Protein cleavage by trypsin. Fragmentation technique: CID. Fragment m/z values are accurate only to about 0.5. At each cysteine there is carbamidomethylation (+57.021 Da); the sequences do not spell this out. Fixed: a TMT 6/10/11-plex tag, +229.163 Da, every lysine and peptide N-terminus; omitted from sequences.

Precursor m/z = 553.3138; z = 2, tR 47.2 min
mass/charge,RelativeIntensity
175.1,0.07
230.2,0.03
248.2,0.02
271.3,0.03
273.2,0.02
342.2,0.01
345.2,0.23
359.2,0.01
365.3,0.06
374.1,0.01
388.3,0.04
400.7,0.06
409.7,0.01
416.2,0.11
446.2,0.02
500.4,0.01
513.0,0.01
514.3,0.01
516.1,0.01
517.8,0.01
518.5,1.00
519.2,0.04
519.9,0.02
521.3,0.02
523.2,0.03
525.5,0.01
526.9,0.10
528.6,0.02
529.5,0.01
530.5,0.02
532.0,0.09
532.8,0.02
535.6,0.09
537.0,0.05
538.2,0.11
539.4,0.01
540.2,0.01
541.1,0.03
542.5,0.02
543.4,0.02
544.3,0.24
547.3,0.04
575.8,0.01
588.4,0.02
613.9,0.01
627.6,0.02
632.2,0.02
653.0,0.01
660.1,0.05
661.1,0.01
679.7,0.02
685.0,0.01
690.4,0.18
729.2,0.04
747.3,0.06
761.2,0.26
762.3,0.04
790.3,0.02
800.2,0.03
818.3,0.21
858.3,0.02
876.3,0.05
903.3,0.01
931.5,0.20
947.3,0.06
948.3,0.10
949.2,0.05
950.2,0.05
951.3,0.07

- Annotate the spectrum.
  m/z 175.1: y1
m/z 690.4: y6
m/z 761.2: y7
m/z 345.2: b1
m/z 416.2: b2
m/z 747.3: b5
m/z 818.3: b6
m/z 931.5: b7
m/z 388.3: a2
m/z 544.3: precursor-H2O++
m/z 762.3: y7 13C

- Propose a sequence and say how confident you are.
  DAPFSALR
Assignment confidence: very strong, 99%